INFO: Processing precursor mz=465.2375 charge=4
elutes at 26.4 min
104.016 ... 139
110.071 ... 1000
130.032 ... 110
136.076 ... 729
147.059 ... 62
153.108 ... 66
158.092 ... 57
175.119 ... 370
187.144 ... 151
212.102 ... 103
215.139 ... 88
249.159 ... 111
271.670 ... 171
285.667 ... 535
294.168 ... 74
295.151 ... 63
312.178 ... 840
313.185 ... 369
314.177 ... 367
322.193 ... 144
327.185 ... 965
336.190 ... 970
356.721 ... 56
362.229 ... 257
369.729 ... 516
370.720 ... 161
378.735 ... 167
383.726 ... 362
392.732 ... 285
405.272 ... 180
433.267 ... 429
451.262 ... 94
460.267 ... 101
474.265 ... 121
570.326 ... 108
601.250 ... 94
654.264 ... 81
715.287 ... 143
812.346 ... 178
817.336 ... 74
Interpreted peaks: 110.071: H immonium | 136.076: Y immonium | 158.092: y1-NH3 | 175.119: y1 | 187.144: int. TL-CO | 212.102: int. PN | 215.139: int. TL | 285.667: b3++ | 294.168: y2-H2O | 295.151: y2-NH3 | 312.178: y2 | 327.185: b4-H2O++ | 336.190: b4++ | 362.229: b1 | 383.726: b5-H2O++ | 392.732: b5++ | 405.272: a2 | 433.267: b2 | 474.265: b6++ | 570.326: b3 | 601.250: y4 | 715.287: y5 | 812.346: y6
Rank 1: [iTRAQ8plex]-GAHTLYVPNC[Propionamide]DHR
ID confidence: likely, 75%
Measured neutral mass: 1856.921 Da

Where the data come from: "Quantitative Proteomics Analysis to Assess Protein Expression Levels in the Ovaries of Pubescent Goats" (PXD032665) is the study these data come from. Sampled organism(s): Capra hircus. Sample details: strain: Anhui white goat; material: ovary; itraq mix: prepubertal and pubertal ovaries. The protein sample was treated with trypsin for digestion. The peptides were measured on Q Exactive HF.